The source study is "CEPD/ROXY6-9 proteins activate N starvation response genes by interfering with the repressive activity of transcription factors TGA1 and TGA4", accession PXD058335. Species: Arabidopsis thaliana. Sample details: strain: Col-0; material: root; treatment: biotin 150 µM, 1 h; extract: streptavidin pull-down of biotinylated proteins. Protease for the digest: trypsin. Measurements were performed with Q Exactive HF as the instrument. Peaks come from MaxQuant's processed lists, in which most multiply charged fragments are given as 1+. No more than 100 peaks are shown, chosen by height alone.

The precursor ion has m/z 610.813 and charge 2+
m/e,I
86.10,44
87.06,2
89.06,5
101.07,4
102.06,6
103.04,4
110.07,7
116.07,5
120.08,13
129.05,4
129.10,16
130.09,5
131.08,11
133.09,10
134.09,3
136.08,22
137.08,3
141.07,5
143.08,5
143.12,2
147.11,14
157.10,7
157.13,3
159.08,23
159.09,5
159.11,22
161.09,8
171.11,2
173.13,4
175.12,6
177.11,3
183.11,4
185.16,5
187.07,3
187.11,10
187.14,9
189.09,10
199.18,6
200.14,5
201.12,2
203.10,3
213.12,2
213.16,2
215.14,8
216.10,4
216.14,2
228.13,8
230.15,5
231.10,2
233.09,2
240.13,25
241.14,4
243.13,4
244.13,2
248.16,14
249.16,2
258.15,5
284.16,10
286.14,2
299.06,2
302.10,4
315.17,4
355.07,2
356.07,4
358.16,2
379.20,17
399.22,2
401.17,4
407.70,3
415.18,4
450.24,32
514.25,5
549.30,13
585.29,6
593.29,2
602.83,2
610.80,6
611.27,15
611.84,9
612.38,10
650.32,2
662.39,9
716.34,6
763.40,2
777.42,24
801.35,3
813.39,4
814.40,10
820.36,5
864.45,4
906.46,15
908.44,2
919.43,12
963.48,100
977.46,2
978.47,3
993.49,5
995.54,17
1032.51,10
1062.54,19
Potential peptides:
#1 ASVGEDLVAMTK [0.99]
PTMs: none
Chemical formula: C51H89N13O19S
Calculated mass: 1219.6118 Da
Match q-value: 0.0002
Order taken from the database: A1-S2
Ions assigned: 86.10: immonium L/I | 102.06: immonium E | 129.10: y(1)-H2O | 130.09: y(1)-NH3 | 131.08: a(2) | 141.07: b(2)-H2O | 143.12: int VA-CO | 147.11: y(1) | 157.10: int VG | 159.08: b(2) | 159.11: int SV-CO | 171.11: int VA | 185.16: int LV-CO | 187.07: int GE | 187.11: int SV | 213.16: int LV | 230.15: a(3) | 233.09: int MT | 240.13: b(3)-H2O | 241.14: b(3)-H2O 13C | 248.16: y(2) | 258.15: b(3) | 286.14: int VGE | 302.10: int GED | 315.17: b(4) | 358.16: int EDL | 379.20: y(3) | 399.22: int DLVA | 401.17: int VGED | 415.18: int GEDL | 450.24: y(4) | 549.30: y(5) | 662.39: y(6) | 777.42: y(7) | 906.46: y(8) | 963.48: y(9) | 1062.54: y(10)